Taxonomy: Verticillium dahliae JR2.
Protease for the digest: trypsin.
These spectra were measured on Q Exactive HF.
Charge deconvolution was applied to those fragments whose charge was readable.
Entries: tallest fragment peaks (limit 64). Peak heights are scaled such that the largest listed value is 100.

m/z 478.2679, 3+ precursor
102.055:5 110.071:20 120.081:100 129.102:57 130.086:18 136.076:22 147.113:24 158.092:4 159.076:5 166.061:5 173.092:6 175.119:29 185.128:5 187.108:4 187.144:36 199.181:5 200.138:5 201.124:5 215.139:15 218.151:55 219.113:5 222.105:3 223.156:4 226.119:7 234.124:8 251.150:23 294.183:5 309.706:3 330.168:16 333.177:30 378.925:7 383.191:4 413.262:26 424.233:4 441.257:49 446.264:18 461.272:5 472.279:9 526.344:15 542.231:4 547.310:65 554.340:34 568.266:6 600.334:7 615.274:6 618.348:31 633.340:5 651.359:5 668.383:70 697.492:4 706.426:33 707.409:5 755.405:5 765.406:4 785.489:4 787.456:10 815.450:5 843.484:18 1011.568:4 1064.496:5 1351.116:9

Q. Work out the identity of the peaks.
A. immonium F at 120.081, y1-H2O at 129.102, y1-NH3 at 130.086, y1 at 147.113, AT internal at 173.092, TI-CO internal at 187.144, y2-H2O at 200.138, y2-NH3 at 201.124, TI internal at 215.139, y2 at 218.151, FA internal at 219.113, TID internal at 330.168, y3 at 333.177, a4 at 413.262, b4-NH3 at 424.233, b4 at 441.257, y4 at 446.264, a5 at 526.344, y5 at 547.310, b5 at 554.340, y6-H2O at 600.334, y6 at 618.348, b6-NH3 at 651.359, b6 at 668.383, y7 at 765.406, a7 at 787.456, b7 at 815.450

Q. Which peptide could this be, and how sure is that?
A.
  QRGVINFATIDAK (99%)

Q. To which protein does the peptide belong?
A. Protein disulfide-isomerase (VDGE_03047, A0A444RQ49), residues 333 to 345; number of other genes with the same peptide: 1.

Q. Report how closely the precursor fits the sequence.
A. Calc. m/z 478.2684, error -1.1 ppm.

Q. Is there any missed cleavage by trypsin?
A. The sequence shows 1: after R2.